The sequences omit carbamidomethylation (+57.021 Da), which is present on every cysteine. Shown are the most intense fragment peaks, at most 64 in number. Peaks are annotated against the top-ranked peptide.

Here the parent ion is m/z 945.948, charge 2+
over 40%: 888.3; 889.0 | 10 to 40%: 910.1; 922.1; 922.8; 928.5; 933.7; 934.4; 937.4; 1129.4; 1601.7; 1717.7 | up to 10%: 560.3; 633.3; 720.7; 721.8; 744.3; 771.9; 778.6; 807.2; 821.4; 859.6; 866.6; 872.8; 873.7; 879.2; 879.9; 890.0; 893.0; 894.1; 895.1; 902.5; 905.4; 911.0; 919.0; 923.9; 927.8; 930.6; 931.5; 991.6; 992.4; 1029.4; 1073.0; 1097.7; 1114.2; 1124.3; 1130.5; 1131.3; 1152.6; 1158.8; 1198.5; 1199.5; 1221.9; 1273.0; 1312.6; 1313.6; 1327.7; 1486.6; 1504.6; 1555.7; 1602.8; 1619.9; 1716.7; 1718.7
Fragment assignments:
y5 633.3
y7 821.4
y8 934.4
y9 1097.7
y10 1198.5
y14^2 888.3
b13 1601.7
b14 1716.7
b13+i 1602.8
Peptide candidates:
#1 DYREETYLTSPVFN(+0.98)R (0.95)
Modified residues: deamidation on N14; Elemental formula: C84H123N21O29; Theoretical neutral mass: 1889.8796 Da; Matched intensity: 28%; Bonds covered: 8 of 14; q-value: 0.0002; Observed mass: 1889.881 Da

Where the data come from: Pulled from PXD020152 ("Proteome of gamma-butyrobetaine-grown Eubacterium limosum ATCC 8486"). The origin of the sample is Eubacterium limosum. Proteome of Eubacterium limosum grown on gamma-butyrobetaine to identify enzymes for its demethylation. Four biological replicate cultures were analyzed; comparison to lactate-grown cells comes from earlier datasets. Sample details: strain: ATCC 8486; genome: CP019962.1; material: cells; treatment: gamma-butyrobetaine as growth substrate; dose: 50 mM; medium: defined anaerobic low salt medium. The protease used was trypsin. Data were collected on Orbitrap Fusion. Fragments were measured at unit resolution, so match them within 0.5 m/z.